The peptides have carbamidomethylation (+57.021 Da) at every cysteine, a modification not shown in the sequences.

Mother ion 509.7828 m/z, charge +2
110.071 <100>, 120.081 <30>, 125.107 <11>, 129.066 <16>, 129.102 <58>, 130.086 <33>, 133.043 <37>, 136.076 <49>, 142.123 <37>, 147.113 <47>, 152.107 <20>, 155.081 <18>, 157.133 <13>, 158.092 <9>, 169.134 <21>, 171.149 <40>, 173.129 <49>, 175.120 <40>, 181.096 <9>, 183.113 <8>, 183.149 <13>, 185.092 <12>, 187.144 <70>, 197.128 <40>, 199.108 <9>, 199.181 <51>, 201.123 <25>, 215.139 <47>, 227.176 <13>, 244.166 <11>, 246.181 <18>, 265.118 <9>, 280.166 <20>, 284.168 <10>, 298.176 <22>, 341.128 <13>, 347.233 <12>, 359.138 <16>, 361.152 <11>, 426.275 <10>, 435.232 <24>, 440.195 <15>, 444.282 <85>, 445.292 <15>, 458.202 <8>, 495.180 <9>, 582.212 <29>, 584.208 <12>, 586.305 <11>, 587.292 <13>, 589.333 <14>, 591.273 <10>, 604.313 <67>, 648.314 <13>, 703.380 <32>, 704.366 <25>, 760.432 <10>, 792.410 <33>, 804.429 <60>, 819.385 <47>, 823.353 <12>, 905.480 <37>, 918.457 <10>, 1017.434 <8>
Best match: LTTVCPTVK (99%)
Modified residues: only the fixed ones | Elemental formula: C44H79N11O14S | Intensity explained: 44% | Cleavages seen: 8 of 8 | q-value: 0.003 | Protein: Tyrosine-protein kinase Yes (YES1, P07947) | Protein's organism: Homo sapiens | Measured neutral mass: 1017.551 Da
Interpreted peaks:
110.071 <100> = unknown, 120.081 <30> = unknown, 125.107 <11> = unknown, 129.066 <16> = unknown, 129.102 <58> = y1-H2O, 130.086 <33> = y1-NH3, 133.043 <37> = C(cam) immonium, 136.076 <49> = unknown, 142.123 <37> = unknown, 147.113 <47> = y1, 152.107 <20> = unknown, 155.081 <18> = unknown, 157.133 <13> = unknown, 158.092 <9> = unknown, 169.134 <21> = unknown, 171.149 <40> = unknown, 173.129 <49> = unknown, 175.120 <40> = unknown, 181.096 <9> = unknown, 183.113 <8> = unknown, 183.149 <13> = unknown, 185.092 <12> = unknown, 187.144 <70> = a2, 197.128 <40> = b2-H2O, 199.108 <9> = unknown, 199.181 <51> = unknown, 201.123 <25> = unknown, 215.139 <47> = b2, 227.176 <13> = unknown, 244.166 <11> = unknown, 246.181 <18> = y2, 265.118 <9> = unknown, 280.166 <20> = unknown, 284.168 <10> = unknown, 298.176 <22> = b3-H2O, 341.128 <13> = int(CPT-H2O), 347.233 <12> = y3, 359.138 <16> = int(CPT), 361.152 <11> = int(TVC), 426.275 <10> = y4-H2O, 435.232 <24> = unknown, 440.195 <15> = unknown, 444.282 <85> = y4, 445.292 <15> = unknown, 458.202 <8> = unknown, 495.180 <9> = unknown, 582.212 <29> = unknown, 584.208 <12> = unknown, 586.305 <11> = y5-H2O, 587.292 <13> = y5-NH3, 589.333 <14> = unknown, 591.273 <10> = unknown, 604.313 <67> = y5, 648.314 <13> = unknown, 703.380 <32> = y6, 704.366 <25> = unknown, 760.432 <10> = unknown, 792.410 <33> = unknown, 804.429 <60> = y7, 819.385 <47> = unknown, 823.353 <12> = unknown, 905.480 <37> = y8, 918.457 <10> = unknown, 1017.434 <8> = unknown

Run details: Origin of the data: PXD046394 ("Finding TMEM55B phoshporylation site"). This sample is of Homo sapiens origin. The sample: strain: U2OS; material: cells; genotype: TMEM55B wild type-GFP expression (adenovirus); treatment: sodium arsenite; dose: 300 µM; time: 2 h; extract: GFP pull-down, gel band, chymotrypsin digest. MS instrument: Orbitrap Fusion Lumos | fragmentation: HCD.